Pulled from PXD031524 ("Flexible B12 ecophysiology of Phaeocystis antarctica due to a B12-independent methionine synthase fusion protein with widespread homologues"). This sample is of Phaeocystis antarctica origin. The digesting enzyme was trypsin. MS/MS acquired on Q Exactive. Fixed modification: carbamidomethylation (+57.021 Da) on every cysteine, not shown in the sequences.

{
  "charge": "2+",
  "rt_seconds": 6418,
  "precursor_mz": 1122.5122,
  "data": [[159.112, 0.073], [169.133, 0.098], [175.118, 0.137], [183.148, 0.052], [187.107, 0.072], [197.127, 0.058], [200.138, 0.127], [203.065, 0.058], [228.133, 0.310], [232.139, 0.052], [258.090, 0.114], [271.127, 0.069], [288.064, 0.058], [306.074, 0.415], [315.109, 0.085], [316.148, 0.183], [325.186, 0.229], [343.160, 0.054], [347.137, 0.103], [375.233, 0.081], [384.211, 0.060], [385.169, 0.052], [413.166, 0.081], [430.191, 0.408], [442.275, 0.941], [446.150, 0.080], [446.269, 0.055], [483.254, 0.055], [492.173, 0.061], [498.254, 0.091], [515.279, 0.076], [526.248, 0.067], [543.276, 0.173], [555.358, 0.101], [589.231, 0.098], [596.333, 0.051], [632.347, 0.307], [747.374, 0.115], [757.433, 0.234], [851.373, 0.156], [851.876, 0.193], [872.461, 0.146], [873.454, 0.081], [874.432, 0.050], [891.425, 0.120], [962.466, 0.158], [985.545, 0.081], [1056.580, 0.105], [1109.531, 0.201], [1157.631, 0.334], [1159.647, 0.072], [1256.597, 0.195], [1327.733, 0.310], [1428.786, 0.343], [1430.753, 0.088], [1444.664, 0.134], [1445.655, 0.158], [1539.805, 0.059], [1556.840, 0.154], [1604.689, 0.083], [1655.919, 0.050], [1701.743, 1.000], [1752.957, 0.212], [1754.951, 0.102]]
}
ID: SDINLPCGMFFAQDW[Oxidation]ASLR
Estimated confidence: probable, 95%
Modified residues: oxidation on W15
Calculated monoisotopic mass: 2243.0140 Da
Explained intensity: 41%
Neutral mass: 2243.010 Da
Stretches of unproven order: S1-D2, G8-M9, Q13-W15, S17-L18
Identified fragments:
1701.74: y14
430.19: b4
325.19: int. NLP
1109.53: y9
1256.60: y10
851.88: y14(2+) 13C
316.15: b3
543.28: b5
962.47: y8
1445.66: y12 13C
851.37: y14(2+)
175.12: y1
1444.66: y12
891.43: y7
315.11: int. PCG
1604.69: y13
413.17: b4-17
375.23: y3
446.15: int. PCGM
515.28: a5
526.25: b5-17
203.07: b2
446.27: y4
343.16: int. DIN